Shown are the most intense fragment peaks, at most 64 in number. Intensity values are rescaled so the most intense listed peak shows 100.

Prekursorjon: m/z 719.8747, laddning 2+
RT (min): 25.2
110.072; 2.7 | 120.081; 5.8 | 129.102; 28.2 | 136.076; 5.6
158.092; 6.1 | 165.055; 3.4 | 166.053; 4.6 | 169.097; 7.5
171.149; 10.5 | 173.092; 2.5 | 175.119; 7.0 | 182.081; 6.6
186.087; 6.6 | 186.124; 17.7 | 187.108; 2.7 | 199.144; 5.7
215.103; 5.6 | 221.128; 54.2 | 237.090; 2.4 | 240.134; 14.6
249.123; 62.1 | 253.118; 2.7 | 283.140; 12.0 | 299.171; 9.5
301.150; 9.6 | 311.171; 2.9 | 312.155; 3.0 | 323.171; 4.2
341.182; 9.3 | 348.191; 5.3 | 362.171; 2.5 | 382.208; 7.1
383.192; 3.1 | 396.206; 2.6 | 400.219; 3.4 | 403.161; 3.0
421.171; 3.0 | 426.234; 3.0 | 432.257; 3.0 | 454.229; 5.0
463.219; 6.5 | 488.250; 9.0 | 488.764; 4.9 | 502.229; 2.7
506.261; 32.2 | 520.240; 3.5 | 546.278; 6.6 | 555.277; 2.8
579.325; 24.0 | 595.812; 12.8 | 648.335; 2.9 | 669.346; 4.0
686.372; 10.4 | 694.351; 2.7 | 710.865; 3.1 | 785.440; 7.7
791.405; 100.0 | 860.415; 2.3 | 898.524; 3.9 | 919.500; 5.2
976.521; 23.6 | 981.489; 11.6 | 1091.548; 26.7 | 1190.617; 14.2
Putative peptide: TFVDGKPDFSVAR
Estimated confidence: 90%
Calculated monoisotopic mass: 1437.7252 Da | Explained intensity: 68% | Bond coverage: 10 of 12 | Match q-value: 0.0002 | Species: Legionella pneumophila | Observed mass: 1437.735 Da | Residues whose order the peaks leave open: S10-A12
Fragment assignments:
  120.081 immonium F
  158.092 y1-NH3
  169.097 internal-SV-H2O
  175.119 y1
  186.124 internal-GK
  187.108 internal-SV
  215.103 internal-VD
  221.128 a2
  249.123 b2
  301.150 internal-DGK
  341.182 internal-KPD
  348.191 b3
  362.171 internal-FVD
  396.206 y7 2+
  400.219 internal-VDGK
  432.257 y4
  463.219 b4
  488.250 internal-KPDF
  488.764 y9 2+
  502.229 b5-H2O
  520.240 b5
  546.278 y10 2+
  579.325 y5
  595.812 y11 2+
  648.335 b6
  669.346 y12 2+
  694.351 y6
  710.865 p-H2O 2+
  791.405 y7
  860.415 b8
  919.500 y8
  976.521 y9
  1091.548 y10
  1190.617 y11

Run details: This one is from Legionella pneumophila. Proteins were digested with trypsin. Spectra were recorded on Q Exactive using HCD fragmentation.